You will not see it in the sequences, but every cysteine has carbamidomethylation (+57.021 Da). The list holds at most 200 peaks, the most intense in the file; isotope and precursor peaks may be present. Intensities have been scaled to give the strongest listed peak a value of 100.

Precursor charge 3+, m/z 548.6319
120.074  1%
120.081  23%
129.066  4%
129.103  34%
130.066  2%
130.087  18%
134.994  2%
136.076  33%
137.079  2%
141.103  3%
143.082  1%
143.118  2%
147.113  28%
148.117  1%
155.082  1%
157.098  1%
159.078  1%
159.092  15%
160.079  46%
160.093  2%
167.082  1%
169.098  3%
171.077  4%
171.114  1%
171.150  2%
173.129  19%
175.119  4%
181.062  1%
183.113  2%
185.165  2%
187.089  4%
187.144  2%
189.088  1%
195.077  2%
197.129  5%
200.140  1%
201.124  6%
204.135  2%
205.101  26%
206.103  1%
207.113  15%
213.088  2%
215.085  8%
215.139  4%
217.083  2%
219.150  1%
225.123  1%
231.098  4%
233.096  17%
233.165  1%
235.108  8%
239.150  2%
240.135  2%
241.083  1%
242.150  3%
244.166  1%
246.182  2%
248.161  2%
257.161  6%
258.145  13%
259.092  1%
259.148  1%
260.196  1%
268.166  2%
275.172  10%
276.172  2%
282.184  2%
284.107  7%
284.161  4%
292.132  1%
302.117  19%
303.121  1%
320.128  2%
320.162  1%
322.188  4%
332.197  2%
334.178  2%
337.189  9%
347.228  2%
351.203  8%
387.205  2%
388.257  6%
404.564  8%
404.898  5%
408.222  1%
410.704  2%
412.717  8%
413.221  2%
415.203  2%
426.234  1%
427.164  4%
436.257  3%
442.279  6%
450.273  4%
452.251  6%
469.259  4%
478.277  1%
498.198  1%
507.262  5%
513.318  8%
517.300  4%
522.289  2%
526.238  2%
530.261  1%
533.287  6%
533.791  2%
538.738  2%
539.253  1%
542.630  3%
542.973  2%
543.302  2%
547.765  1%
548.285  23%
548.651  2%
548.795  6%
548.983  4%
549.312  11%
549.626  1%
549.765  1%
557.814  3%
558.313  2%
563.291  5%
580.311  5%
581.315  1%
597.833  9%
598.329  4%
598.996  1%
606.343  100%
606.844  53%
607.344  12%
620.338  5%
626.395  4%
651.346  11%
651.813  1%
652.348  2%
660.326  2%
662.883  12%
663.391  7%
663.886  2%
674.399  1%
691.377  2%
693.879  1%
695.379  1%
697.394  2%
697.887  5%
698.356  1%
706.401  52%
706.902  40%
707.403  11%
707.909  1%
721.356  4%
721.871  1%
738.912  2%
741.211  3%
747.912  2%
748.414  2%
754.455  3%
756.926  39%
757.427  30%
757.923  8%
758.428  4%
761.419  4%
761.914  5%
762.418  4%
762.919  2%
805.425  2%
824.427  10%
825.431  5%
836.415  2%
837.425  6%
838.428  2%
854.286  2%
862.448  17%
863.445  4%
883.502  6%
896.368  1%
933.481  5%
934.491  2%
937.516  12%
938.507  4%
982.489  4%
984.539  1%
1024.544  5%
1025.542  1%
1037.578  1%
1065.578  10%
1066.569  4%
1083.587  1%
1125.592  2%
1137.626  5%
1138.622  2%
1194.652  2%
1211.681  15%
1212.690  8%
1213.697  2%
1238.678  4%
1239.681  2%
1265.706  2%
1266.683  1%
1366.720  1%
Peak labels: y1 (147.113); y2 (275.172); y3 (388.257); y4 (517.300); y9²⁺ (557.814); y10 (1211.681); y10²⁺ (606.343); y11²⁺ (662.883); y12²⁺ (706.401); y13²⁺ (756.926); b2 (233.096); b3 (320.128); b5 (530.261); y1-H2O (129.103); y1-NH3 (130.087); y2-H2O (257.161); y2-NH3 (258.145); y10-NH3 (1194.652); y10-NH3²⁺ (597.833); y12-H2O²⁺ (697.394); y12-NH3²⁺ (697.887); y13-NH3²⁺ (748.414); b2-H2O (215.085); b3-H2O (302.117); b4-H2O (415.203); a2 (205.101); a3 (292.132); precursor-H2O³⁺ (542.630); PA-CO internal (141.103); PA internal (169.098); TS-H2O internal (171.077); SL-CO internal (173.129); SL-H2O internal (183.113); TS internal (189.088); SL internal (201.124); IQ internal (242.150); LPA internal (282.184); y1 iso1 (148.117); a2 iso1 (206.103); y2-NH3 iso1 (259.148); b3-H2O iso1 (303.121); y9²⁺ iso1 (558.313); y10²⁺ iso1 (606.844); y10²⁺ iso2 (607.344); y11²⁺ iso1 (663.391); y12²⁺ iso1 (706.902); y12²⁺ iso2 (707.403); y12²⁺ iso3 (707.909); y13²⁺ iso1 (757.427); y13²⁺ iso2 (757.923); y13²⁺ iso3 (758.428); y10 iso1 (1212.690); y10 iso2 (1213.697)
What it could be:
1. MTSLPAERIQEIQK (prob. 99%)
PTMs: none | Calculated mass: 1642.8712 Da | Share of listed intensity explained: 52% | Cleavages seen: 9 of 13 | Source protein: Glycylpeptide N-tetradecanoyltransferase 1 (Nmt1, O70310) | Residues: 81-94 | Taxon: Mus musculus | Precursor neutral mass: 1642.874 Da | Order not shown by the fragments: A6-Q10

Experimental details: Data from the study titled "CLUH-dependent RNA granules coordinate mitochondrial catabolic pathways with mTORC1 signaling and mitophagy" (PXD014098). This one is from Mus musculus. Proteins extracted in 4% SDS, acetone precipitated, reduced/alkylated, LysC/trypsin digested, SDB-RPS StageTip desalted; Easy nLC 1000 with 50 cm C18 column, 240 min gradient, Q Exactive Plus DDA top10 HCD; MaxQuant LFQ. Sample details: material: primary hepatocytes; genotype: liver-specific Cluh knockout. Peptides were produced with trypsin as the protease. Tandem mass spectra were obtained by HCD.